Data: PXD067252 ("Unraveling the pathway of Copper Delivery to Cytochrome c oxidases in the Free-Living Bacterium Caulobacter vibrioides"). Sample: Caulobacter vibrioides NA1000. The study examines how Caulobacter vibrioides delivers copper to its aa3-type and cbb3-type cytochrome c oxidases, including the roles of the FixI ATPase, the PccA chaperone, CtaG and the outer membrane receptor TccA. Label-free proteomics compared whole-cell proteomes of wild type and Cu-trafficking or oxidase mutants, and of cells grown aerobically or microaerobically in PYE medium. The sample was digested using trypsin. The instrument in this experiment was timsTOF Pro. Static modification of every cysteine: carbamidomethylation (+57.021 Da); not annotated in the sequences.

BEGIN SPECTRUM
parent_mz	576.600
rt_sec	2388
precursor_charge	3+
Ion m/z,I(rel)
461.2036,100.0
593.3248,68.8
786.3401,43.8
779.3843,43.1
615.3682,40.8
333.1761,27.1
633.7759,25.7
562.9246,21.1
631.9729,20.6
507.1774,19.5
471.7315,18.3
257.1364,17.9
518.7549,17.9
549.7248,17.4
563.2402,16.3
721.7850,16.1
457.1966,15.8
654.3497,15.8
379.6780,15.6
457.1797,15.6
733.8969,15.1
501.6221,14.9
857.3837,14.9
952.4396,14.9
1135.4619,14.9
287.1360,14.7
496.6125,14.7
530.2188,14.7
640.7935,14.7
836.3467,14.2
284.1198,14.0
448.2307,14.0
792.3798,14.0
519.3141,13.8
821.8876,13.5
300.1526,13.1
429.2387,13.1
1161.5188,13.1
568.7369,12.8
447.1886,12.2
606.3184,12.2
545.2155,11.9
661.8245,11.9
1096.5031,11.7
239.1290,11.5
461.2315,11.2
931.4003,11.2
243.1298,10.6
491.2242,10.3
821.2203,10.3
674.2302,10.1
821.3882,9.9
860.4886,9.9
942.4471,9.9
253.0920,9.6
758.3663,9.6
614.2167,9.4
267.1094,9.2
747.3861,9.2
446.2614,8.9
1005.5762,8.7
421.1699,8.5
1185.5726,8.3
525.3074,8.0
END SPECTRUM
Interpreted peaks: 333.1761 y3 +DAK, 446.2614 y4 +I, 593.3248 y5 +F, 779.3843 y7 +AD, 942.4471 y8 +Y, 471.7315 y8^2, 792.3798 y13^2, 786.3401 b7, 1135.4619 b10 +YAD, 429.2387 y4-NH3, 931.4003 b8-H2O, 300.1526 int IDA, 457.1797 int GDFH
Candidates, best first: {"SGDFHEIYADFIDAK": "90%"}
Molecular formula: C79H110N18O26; Calculated mass: 1726.7839 Da; From protein: Glutamate synthase (NADPH) small chain GltD (gltD, A0A0H3CCY2); Location: 25-39; Precursor neutral mass: 1726.778 Da; Order taken from the database: S1-G2, D3-I7, A9-D10, D13-K15